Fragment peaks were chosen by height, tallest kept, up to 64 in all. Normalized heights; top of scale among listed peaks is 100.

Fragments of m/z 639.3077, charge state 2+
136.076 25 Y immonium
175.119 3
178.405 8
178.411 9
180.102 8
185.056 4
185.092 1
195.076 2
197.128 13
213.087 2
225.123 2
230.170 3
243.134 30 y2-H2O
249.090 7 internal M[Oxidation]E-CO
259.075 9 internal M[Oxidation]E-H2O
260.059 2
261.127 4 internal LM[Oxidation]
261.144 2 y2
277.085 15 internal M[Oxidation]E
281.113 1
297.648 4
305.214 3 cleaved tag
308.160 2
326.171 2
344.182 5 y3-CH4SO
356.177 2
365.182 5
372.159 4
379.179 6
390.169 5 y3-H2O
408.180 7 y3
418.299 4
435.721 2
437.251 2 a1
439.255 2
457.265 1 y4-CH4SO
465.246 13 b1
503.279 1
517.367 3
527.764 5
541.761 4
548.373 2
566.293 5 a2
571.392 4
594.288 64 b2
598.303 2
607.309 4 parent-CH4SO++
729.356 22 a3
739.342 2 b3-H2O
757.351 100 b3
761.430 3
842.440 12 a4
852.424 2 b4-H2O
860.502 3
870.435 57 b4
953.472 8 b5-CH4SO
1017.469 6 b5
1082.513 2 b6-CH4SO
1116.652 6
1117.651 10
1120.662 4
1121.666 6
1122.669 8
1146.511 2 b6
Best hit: [TMTpro]-C[Carbamidomethyl]EYLM[Oxidation]EL (confidence 99%)
Modifications: a TMTpro tag on the N-terminus, carbamidomethylation on C1 and oxidation on M5
Chemical formula: C49[13C]7H89N9[15N]2O18S2
Calculated mass: 1276.6004 Da
Matched intensity: 73%
Bonds covered: 6 of 6
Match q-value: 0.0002
Protein match: Glucosidase 2 subunit beta (PRKCSH, P14314)
Taxon: Homo sapiens
Observed mass: 1276.601 Da
Cleavage: one end was not made by the enzyme
Order not shown by the fragments: none

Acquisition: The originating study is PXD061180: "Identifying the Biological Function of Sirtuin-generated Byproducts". Organism(s): Homo sapiens. Recorded for this sample: strain: HCT116; material: cell lysate; extract: soluble fraction after 48-58 °C heat gradient; multiplexed treatments: water control, O-acetyl-ADP-ribose, ADP-ribose, nicotinamide, NAD, AMP (1 mM each). Peptides were produced with trypsin as the protease. Fragmentation: HCD; instrument: Orbitrap Fusion Lumos.